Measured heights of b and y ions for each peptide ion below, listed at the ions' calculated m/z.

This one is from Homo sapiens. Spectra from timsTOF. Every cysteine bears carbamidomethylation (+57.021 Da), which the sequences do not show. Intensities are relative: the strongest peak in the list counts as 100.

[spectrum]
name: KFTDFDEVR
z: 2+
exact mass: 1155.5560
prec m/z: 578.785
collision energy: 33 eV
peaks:
{274.187, 30} "y2"
{403.230, 22} "y3"
{492.245, 29} "b4"
{518.257, 21} "y4"
{665.325, 61} "y5"
{780.352, 27} "y6"
{881.400, 100} "y7"
{883.383, 30} "b7"
{982.452, 13} "b8"
{1028.468, 11} "y8"

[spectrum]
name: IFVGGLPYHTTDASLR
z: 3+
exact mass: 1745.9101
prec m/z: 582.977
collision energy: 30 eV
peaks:
{261.160, 44} "b2"
{288.203, 23} "y2"
{446.272, 23} "y4"
{450.730, 80} "y8 2+"
{474.271, 41} "b5"
{532.262, 41} "y9 2+"
{561.299, 44} "y5"
{580.788, 59} "y10 2+"
{637.330, 33} "y11 2+"
{662.347, 23} "y6"
{665.841, 31} "y12 2+"
{694.352, 46} "y13 2+"
{743.886, 100} "y14 2+"
{763.394, 51} "y7"
{817.420, 53} "y15 2+"
{900.453, 21} "y8"
{1063.517, 12} "y9"
{1160.569, 20} "y10"

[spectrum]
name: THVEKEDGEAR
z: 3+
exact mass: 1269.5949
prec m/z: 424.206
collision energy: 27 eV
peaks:
{239.114, 18} "b2"
{246.156, 25} "y2"
{298.164, 41} "b5 2+"
{338.182, 45} "b3"
{402.696, 33} "y7 2+"
{432.220, 100} "y4"
{467.217, 24} "y8 2+"
{467.225, 20} "b4"
{516.751, 41} "y9 2+"
{547.247, 32} "y5"
{676.290, 25} "y6"
{804.385, 13} "y7"
{933.427, 3} "y8"

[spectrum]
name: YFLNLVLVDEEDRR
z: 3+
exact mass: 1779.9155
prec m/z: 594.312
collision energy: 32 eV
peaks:
{311.139, 47} "b2"
{331.220, 33} "y2"
{352.670, 46} "y5 2+"
{516.259, 72} "y8 2+"
{565.794, 80} "y9 2+"
{622.336, 80} "y10 2+"
{651.350, 28} "b5"
{679.357, 100} "y11 2+"
{704.332, 44} "y5"
{735.899, 62} "y12 2+"
{809.433, 60} "y13 2+"
{918.428, 26} "y7"

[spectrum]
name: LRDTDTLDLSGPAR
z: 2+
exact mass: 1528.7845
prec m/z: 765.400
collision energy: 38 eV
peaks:
{400.230, 52} "y4"
{487.262, 29} "y5"
{600.346, 34} "y6"
{601.294, 100} "b5"
{715.373, 14} "y7"
{828.457, 31} "y8"
{929.505, 12} "y9"
{930.453, 37} "b8"
{1130.569, 48} "b10"
{1187.590, 17} "b11"
{1260.607, 13} "y12"

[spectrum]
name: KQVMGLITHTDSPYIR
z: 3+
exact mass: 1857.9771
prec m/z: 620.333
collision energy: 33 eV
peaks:
{356.229, 29} "b3"
{487.270, 33} "b4"
{494.746, 100} "y8 2+"
{544.291, 46} "b5"
{545.270, 58} "y9 2+"
{548.319, 41} "y4"
{601.812, 64} "y10 2+"
{635.351, 77} "y5"
{656.340, 20} "b12 2+"
{657.375, 31} "b6"
{658.354, 51} "y11 2+"
{686.865, 68} "y12 2+"
{750.378, 34} "y6"
{752.385, 18} "y13 2+"
{770.459, 20} "b7"
{786.398, 48} "b14 2+"
{801.919, 98} "y14 2+"
{851.426, 45} "y7"
{865.948, 47} "y15 2+"
{871.507, 31} "b8"
{988.485, 24} "y8"
{1008.566, 27} "b9"
{1089.532, 18} "y9"
{1202.616, 22} "y10"

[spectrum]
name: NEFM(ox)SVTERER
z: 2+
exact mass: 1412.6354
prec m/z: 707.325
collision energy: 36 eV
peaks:
{244.093, 100} "b2"
{391.161, 43} "b3"
{460.263, 52} "y3"
{625.229, 27} "b5"
{789.421, 41} "y6"
{1023.489, 27} "y8"
{1170.557, 21} "y9"

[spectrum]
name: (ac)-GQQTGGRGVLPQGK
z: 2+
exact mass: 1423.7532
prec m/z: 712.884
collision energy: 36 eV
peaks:
{204.134, 15} "y2"
{332.193, 22} "y3"
{429.246, 100} "y4"
{514.226, 49} "b5"
{542.330, 21} "y5"
{883.438, 18} "b9"
{911.542, 18} "y9"
{996.522, 4} "b10"

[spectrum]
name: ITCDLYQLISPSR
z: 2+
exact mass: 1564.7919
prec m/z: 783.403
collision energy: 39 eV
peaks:
{359.204, 73} "y3"
{446.236, 97} "y4"
{490.197, 100} "b4"
{559.320, 78} "y5"
{603.281, 92} "b5"
{672.404, 66} "y6"
{800.462, 89} "y7"

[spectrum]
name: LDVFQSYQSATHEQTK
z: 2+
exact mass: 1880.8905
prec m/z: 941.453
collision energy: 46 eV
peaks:
{328.187, 100} "b3"
{505.262, 34} "y4"
{603.314, 77} "b5"
{642.321, 24} "y5"
{814.405, 77} "y7"
{853.409, 52} "b7"
{901.437, 68} "y8"
{1029.496, 38} "y9"
{1279.591, 55} "y11"

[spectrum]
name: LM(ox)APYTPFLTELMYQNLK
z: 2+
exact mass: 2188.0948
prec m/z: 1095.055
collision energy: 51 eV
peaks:
{260.197, 37} "y2"
{261.127, 36} "b2"
{332.164, 75} "b3"
{374.240, 50} "y3"
{502.298, 33} "y4"
{592.280, 42} "b5"
{665.362, 48} "y5"
{693.328, 35} "b6"
{796.402, 42} "y6"
{909.486, 7} "y7"
{1038.529, 100} "y8"
{1050.533, 29} "b9"
{1252.661, 31} "y10"
{1399.729, 15} "y11"
{1496.782, 6} "y12"

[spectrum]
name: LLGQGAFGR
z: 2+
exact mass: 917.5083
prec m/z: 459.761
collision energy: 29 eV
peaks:
{284.197, 37} "b3"
{379.209, 47} "y3"
{450.246, 43} "y4"
{507.267, 27} "y5"
{635.326, 35} "y6"
{692.347, 100} "y7"
{805.432, 27} "y8"

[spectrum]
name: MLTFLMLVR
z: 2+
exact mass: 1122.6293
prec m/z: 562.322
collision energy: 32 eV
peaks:
{274.187, 41} "y2"
{346.180, 17} "b3"
{387.271, 41} "y3"
{493.248, 60} "b4"
{518.312, 61} "y4"
{606.332, 15} "b5"
{631.396, 67} "y5"
{778.464, 77} "y6"
{879.512, 100} "y7"
{992.596, 13} "y8"

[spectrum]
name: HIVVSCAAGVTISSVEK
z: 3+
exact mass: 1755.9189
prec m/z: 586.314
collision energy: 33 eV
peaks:
{251.150, 38} "b2"
{276.155, 46} "y2"
{350.219, 84} "b3"
{375.224, 38} "y3"
{384.197, 56} "b7 2+"
{419.716, 68} "b8 2+"
{448.226, 45} "b9 2+"
{449.287, 39} "b4"
{462.256, 72} "y4"
{536.319, 49} "b5"
{548.284, 32} "b11 2+"
{549.288, 100} "y5"
{662.372, 39} "y6"
{696.350, 77} "b6"
{763.420, 96} "y7"
{767.387, 93} "b7"
{838.424, 75} "b8"
{862.488, 60} "y8"
{895.445, 72} "b9"
{919.509, 71} "y9"
{990.547, 40} "y10"
{994.514, 26} "b10"
{1061.584, 16} "y11"